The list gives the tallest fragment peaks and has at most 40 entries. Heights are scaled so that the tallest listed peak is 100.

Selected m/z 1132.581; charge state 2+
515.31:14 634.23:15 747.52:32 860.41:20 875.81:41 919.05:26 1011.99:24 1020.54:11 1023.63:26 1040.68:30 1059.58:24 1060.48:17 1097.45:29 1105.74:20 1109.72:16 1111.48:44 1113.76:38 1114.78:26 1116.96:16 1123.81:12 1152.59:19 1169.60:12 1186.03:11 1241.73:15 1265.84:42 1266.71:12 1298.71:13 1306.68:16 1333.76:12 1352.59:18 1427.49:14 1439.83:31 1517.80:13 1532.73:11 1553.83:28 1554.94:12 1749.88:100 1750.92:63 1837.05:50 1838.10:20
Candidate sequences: {"ALGWSPVNSSLEYIIETAWK": "99%"}
Mods: none; Formula: C106H158N24O31; Explained intensity: 70%; Backbone bonds with an ion: 14 of 19; Order not shown by the fragments: P6-V7, E16-K20
Peak identities:
515.31  b5
634.23  y5
747.52  y6
860.41  y7
875.81  y15++
919.05  y16++
1011.99  y17++
1023.63  y8
1040.68  y18++
1097.45  y19++
1123.81  precursor-H2O++
1152.59  y9
1241.73  b12
1265.84  y10
1266.71  y10 iso1
1352.59  y11
1439.83  y12
1517.80  b14
1553.83  y13
1554.94  y13 iso1
1749.88  y15
1750.92  y15 iso1
1837.05  y16
1838.10  y16 iso1

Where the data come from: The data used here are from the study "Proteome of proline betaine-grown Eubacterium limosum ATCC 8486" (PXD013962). Source organism: Eubacterium limosum. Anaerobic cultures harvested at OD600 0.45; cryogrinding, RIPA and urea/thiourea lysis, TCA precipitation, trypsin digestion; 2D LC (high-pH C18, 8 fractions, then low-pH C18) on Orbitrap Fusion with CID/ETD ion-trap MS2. Conditions of this sample: strain: ATCC 8486; material: cells; medium: defined medium with 50 mM proline betaine; treatment: growth substrate proline betaine. Enzyme used for proteolysis: trypsin. Spectrometer: Orbitrap Fusion. MS2 resolution: low (0.5 m/z tolerance).